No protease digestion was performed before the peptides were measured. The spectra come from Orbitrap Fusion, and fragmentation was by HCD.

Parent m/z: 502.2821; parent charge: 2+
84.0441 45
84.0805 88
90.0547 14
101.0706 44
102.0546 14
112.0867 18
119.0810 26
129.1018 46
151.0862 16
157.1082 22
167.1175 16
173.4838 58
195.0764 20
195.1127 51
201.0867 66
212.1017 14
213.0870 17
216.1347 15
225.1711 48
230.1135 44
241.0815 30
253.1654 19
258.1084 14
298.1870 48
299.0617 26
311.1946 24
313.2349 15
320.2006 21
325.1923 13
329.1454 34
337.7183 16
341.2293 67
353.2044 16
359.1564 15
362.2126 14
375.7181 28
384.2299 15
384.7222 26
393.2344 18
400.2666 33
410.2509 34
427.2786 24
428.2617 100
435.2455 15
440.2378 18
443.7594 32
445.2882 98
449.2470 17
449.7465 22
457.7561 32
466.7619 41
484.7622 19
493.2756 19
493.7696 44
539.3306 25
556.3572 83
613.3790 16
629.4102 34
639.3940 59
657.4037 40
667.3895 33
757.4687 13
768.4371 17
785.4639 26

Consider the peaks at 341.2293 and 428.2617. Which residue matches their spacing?
Spacing 87.0324 -> serine (S), residue mass 87.0320.

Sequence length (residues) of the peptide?
Residues: 9.

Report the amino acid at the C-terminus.
A, alanine.

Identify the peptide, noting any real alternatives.
* RLASKTQEA | 99%

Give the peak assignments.
| m/z | ion |
|---|---|
| 90.0547 | y1 |
| 341.2293 | b3 |
| 428.2617 | b4 |
| 556.3572 | b5 |
| 657.4037 | b6 |
| 785.4639 | b7 |
| 393.2344 | b7++ |
| 457.7561 | b8++ |
| 201.0867 | y2-H2O |
| 329.1454 | y3-H2O |
| 253.1654 | b2-NH3 |
| 410.2509 | b4-H2O |
| 539.3306 | b5-NH3 |
| 639.3940 | b6-H2O |
| 320.2006 | b6-H2O++ |
| 768.4371 | b7-NH3 |
| 384.2299 | b7-H2O++ |
| 384.7222 | b7-NH3++ |
| 449.2470 | b8-NH3++ |
| 313.2349 | a3 |
| 400.2666 | a4 |
| 629.4102 | a6 |
| 757.4687 | a7 |
| 493.2756 | precursor-H2O++ |
| 493.7696 | precursor-NH3++ |
| 359.1564 | internal TQE |
| 84.0441 | imm. E-H2O |
| 84.0805 | imm. K-NH3 |
| 101.0706 | imm. Q |
| 102.0546 | imm. E |
| 112.0867 | imm. R-NH3 |

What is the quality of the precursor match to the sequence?
Calc. m/z 502.2802, error +3.8 ppm.

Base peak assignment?
Peak at m/z 428.2617, assigned b4: the first 4 residues (RLAS), charge 1+.